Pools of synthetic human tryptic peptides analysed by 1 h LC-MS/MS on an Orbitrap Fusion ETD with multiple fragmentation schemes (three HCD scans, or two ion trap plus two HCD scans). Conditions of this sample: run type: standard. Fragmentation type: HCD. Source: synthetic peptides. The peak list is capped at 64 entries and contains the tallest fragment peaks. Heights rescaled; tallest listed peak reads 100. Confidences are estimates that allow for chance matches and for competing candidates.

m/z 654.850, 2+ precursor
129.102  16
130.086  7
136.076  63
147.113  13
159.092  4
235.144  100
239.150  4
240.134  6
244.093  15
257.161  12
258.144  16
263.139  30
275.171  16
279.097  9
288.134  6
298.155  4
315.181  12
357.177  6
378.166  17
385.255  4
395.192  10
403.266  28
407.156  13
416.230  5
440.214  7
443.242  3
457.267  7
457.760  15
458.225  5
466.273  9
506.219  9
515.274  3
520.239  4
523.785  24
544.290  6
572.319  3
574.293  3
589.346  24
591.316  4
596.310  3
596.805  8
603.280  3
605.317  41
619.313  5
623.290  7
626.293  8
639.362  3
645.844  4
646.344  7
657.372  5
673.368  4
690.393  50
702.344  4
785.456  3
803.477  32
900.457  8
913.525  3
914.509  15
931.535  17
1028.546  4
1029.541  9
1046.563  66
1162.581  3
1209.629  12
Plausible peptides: {"VYDQLTWKQK": "99%"}
Residues the ladder does not order: none
Peak identities:
129.102  16 y1-H2O
130.086  7 y1-NH3
136.076  63 Imm-Y
147.113  13 y1
159.092  4 Imm-W
235.144  100 a2
239.150  4 ?
240.134  6 ?
244.093  15 internal-DQ
257.161  12 y2-H2O
258.144  16 y2-NH3
263.139  30 b2
275.171  16 y2
279.097  9 internal-YD
288.134  6 internal-TW
298.155  4 ?
315.181  12 internal-WK
357.177  6 internal-DQL
378.166  17 b3
385.255  4 y3-H2O
395.192  10 ?
403.266  28 y3
407.156  13 internal-YDQ
416.230  5 internal-TWK
440.214  7 ?
443.242  3 internal-WKQ
457.267  7 y7-H2O²⁺
457.760  15 y7-NH3²⁺
458.225  5 internal-DQLT
466.273  9 y7²⁺
506.219  9 b4
515.274  3 y8-NH3²⁺
520.239  4 internal-YDQL
523.785  24 y8²⁺
544.290  6 internal-TWKQ
572.319  3 y4-NH3
574.293  3 ?
589.346  24 y4
591.316  4 a5
596.310  3 y9-H2O²⁺
596.805  8 y9-NH3²⁺
603.280  3 ?
605.317  41 y9²⁺
619.313  5 b5
623.290  7 ?
626.293  8 ?
639.362  3 ?
645.844  4 prec-H2O²⁺
646.344  7 ?
657.372  5 ?
673.368  4 y5-NH3
690.393  50 y5
702.344  4 b6-H2O
785.456  3 ?
803.477  32 y6
900.457  8 ?
913.525  3 y7-H2O
914.509  15 y7-NH3
931.535  17 y7
1028.546  4 y8-H2O
1029.541  9 y8-NH3
1046.563  66 y8
1162.581  3 b9
1209.629  12 y9